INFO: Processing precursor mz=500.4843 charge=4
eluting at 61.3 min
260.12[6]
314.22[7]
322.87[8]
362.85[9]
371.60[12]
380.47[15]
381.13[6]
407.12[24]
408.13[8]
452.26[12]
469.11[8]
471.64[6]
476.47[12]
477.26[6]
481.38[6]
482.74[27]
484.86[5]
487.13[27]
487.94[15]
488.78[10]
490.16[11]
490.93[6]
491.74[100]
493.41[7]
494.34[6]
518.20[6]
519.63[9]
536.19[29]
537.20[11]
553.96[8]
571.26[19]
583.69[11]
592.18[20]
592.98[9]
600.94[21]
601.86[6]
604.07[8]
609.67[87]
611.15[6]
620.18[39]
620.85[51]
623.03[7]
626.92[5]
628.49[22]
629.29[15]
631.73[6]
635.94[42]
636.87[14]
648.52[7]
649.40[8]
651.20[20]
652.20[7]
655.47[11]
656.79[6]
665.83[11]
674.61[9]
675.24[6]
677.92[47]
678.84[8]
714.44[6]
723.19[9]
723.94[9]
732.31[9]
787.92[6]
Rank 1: DGDKNN[Deamidated]DGRIDFDEFLK
Estimated confidence: 0.30
Runners-up: DGDKN[Deamidated]NDGRIDFDEFLK (confidence 0.30); DGDKNNDGRIDFDEFLK via the M+1 peak (confidence 0.25)
Measured neutral mass: 1997.908 Da
Identified fragments under the best match: [(407.12, "y(3)"), (408.13, "y(3) M+1"), (487.13, "b(9)++"), (518.20, "y(4)-H2O"), (536.19, "y(4)"), (537.20, "y(4) M+1"), (592.18, "y(9)++ or b(11)-H2O++"), (609.67, "y(15)+++"), (620.18, "y(10)++"), (651.20, "y(5)"), (652.20, "y(5) M+1"), (674.61, "b(12)++"), (677.92, "y(11)++"), (732.31, "b(13)++")]

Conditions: The digest was prepared with trypsin. Fragmented using CID. Low-resolution MS/MS; allow 0.5 m/z on fragment masses.